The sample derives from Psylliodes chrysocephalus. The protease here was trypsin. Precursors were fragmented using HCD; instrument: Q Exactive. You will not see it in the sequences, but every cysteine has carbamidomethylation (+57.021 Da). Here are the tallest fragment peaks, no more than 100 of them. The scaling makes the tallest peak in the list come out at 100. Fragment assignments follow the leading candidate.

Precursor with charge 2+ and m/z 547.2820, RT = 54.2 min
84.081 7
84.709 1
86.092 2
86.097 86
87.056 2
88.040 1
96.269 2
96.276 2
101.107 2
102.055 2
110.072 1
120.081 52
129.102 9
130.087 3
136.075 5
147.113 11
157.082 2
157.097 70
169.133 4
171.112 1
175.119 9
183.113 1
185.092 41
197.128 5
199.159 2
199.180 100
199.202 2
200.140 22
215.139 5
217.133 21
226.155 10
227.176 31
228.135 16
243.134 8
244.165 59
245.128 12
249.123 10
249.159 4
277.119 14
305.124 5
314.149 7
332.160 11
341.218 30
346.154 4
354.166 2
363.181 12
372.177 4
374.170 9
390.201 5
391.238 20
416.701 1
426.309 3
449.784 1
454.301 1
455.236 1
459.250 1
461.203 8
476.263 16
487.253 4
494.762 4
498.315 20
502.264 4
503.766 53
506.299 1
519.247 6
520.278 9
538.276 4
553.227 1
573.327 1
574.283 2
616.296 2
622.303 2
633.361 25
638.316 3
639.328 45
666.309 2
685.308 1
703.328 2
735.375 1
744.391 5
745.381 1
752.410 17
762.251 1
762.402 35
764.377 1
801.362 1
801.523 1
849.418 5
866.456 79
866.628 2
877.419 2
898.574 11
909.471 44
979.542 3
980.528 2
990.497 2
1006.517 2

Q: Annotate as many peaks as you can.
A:
y1 +K 147.113
y2 +P 244.165
y3 +F 391.238
y4 +E 520.278
y5 +L 633.361
y6 +E 762.402
y7 +F 909.471
y7^2+ 455.236
y8 +P 1006.517
y8^2+ 503.766
b2 +SP 185.092
b3 +F 332.160
b4 +E 461.203
b5 +L 574.283
b6 +E 703.328
y1-H2O 129.102
y1-NH3 130.087
y2-H2O 226.155
y4-H2O 502.264
y6-H2O 744.391
y6-NH3 745.381
y8-H2O^2+ 494.762
b3-H2O 314.149
a2 157.097
precursor-H2O^2+ 538.276
internal-EL-CO 215.139
internal-PF-CO 217.133
internal-EL 243.134
internal-PF 245.128
internal-FE-CO 249.123
internal-FE 277.119
internal-ELE-H2O 354.166
internal-ELE 372.177
internal-PFE 374.170
internal-FEL 390.201
internal-PFEL 487.253
internal-FELE 519.247
internal-PFELE 616.296
immonium K-NH3 84.081
immonium L/I 86.097
immonium K 101.107
immonium E 102.055
immonium F 120.081

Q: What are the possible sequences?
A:
- SPFELEFPK, probability 99%
Further peaks fit a co-eluting peptide: LINIYLGMR [z=2] - y1 175.119, b2 227.176, b3 341.218, y3 363.181, b4 454.301, y4 476.263, y5 639.328, y6 752.410, y7 866.456, y8 979.542